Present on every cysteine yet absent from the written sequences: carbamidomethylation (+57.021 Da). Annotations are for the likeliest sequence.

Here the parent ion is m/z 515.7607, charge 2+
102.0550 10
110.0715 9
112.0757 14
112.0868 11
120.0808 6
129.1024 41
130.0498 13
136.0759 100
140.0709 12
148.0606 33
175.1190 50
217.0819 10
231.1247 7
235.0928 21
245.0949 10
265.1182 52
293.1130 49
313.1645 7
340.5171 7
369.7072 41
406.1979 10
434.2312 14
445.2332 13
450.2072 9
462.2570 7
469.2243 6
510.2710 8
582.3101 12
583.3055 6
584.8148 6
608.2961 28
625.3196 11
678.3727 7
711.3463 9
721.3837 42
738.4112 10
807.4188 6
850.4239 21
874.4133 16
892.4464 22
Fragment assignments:
y1 +R	175.12
y3 +MR	462.26
y4 +Y	625.32
y4++	313.16
y5 +L	738.41
y5++	369.71
y6++ +E	434.23
b2 +YE	293.11
b3 +L	406.20
y3-NH3	445.23
y4-NH3	608.30
y5-NH3	721.38
y6-NH3	850.42
a2	265.12
imm(E)	102.06
imm(R-NH3)	112.09
imm(Y)	136.08
Putative peptide: YELYMRR
Reliability: 0.98
PTMs: none
Chemical formula: C46H71N13O12S
Explained intensity: 62%
Measured neutral mass: 1029.507 Da
Order not shown by the fragments: M5-R6

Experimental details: Sample details: run type: standard. Peptides were fragmented with HCD. Origin: chemical peptide synthesis.